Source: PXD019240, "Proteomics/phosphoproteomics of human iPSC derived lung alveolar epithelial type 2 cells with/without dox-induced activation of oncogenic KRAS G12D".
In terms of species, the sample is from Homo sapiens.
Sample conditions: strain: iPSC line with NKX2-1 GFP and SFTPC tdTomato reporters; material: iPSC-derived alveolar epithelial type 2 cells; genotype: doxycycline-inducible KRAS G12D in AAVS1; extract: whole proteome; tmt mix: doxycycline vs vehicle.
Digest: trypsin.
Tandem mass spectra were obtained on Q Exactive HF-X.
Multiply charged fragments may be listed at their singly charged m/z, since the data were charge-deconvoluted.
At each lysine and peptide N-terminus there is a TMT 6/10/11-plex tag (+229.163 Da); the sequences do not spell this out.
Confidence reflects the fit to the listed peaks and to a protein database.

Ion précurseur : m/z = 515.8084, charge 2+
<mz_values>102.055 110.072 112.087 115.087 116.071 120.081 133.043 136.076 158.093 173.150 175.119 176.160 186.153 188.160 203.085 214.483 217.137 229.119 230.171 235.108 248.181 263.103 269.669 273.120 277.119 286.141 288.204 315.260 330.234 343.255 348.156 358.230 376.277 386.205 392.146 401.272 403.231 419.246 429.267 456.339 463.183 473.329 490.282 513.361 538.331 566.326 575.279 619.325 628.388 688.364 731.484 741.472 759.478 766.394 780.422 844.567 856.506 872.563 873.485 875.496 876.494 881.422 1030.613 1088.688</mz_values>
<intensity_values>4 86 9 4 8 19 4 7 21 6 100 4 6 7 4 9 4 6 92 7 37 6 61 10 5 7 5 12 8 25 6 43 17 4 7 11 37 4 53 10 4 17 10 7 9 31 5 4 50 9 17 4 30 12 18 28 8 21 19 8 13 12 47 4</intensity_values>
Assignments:
* 175.119 = y1 +R
* 403.231 = y3 +ID
* 575.279 = y5 +GD
* 688.364 = y6 +L
* 343.255 = b1 +I
* 456.339 = b2 +L
* 513.361 = b3 +G
* 628.388 = b4 +D
* 741.472 = b5 +I
* 856.506 = b6 +D
* 158.093 = y1-17
* 273.120 = y2-17
* 386.205 = y3-17
* 315.260 = a1
* 1030.613 = precursor
* 286.141 = internal-LGD
* 112.087 = R-17 immonium
* 230.171 = whole tag
Hits:
- ILGDIDR	moderate
- LLGDLDR	very low
These differ only by I and L, which have the same mass.
Neutral mass: 1029.602 Da